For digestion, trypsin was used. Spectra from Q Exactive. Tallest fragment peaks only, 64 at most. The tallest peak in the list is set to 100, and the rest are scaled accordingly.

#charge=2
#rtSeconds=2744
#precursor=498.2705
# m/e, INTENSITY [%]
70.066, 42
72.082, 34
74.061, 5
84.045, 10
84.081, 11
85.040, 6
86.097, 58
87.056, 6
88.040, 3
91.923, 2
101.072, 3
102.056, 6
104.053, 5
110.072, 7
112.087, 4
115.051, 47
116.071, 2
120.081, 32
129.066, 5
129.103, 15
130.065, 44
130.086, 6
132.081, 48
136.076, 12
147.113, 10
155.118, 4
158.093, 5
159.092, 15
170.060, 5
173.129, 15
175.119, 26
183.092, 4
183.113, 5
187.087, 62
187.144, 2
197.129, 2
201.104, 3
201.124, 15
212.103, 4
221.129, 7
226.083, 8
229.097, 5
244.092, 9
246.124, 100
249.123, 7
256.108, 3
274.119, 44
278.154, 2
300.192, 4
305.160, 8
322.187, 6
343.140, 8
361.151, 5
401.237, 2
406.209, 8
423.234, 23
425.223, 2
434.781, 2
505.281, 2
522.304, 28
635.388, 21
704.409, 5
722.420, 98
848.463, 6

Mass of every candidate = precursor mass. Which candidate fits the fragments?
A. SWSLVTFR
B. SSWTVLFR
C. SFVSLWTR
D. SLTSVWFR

A

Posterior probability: 99%
Annotation:
72.082 → immonium V
74.061 → immonium T
86.097 → immonium L/I
112.087 → immonium R-NH3
120.081 → immonium F
158.093 → y1-NH3
159.092 → immonium W
173.129 → int(SL-CO)
175.119 → y1
183.113 → int(SL-H2O)
201.124 → int(SL)
221.129 → int(TF-CO)
246.124 → a2
249.123 → int(TF)
256.108 → b2-H2O
274.119 → b2
300.192 → int(SLV)
305.160 → y2-NH3
322.187 → y2
343.140 → b3-H2O
361.151 → b3
401.237 → int(SLVT)
406.209 → y3-NH3
423.234 → y3
505.281 → y4-NH3
522.304 → y4
635.388 → y5
704.409 → y6-H2O
722.420 → y6